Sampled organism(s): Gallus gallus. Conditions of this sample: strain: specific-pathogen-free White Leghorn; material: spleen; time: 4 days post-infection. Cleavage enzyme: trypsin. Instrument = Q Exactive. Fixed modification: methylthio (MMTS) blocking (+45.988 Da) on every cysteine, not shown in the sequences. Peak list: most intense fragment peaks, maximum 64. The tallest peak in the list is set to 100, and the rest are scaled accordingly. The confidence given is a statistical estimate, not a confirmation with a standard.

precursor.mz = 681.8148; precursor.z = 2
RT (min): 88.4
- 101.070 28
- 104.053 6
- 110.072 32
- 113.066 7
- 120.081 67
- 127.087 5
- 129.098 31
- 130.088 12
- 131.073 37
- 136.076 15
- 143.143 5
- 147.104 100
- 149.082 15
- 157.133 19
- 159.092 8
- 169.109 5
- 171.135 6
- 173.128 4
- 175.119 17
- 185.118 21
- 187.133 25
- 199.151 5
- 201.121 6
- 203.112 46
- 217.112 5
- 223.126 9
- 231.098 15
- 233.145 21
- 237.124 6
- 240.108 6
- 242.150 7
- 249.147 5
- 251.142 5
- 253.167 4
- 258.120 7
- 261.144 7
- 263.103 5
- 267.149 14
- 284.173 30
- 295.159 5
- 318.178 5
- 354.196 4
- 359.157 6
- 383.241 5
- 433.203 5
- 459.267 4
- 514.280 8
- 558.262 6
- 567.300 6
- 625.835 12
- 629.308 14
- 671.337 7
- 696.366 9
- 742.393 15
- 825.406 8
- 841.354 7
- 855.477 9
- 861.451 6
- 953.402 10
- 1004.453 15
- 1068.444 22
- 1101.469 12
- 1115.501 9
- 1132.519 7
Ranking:
* TEQCLIDMVHK (confident)
Calculated mass: 1361.6142 Da; Share of listed intensity explained: 24%; Bonds covered: 8 of 10; From protein: Tyrosine-protein kinase BAZ1B (BAZ1B, A0A8V1AMK9); Position in protein: 1435-1445; Neutral mass: 1361.615 Da
Peaks accounted for:
101.070  imm. Q
104.053  imm. M
110.072  imm. H
130.088  y1-17
231.098  b2
267.149  y2-17
284.173  y2
359.157  b3
383.241  y3
514.280  y4
558.262  y9-17^2+
629.308  y5
742.393  y6
855.477  y7
1115.501  y9-17
1132.519  y9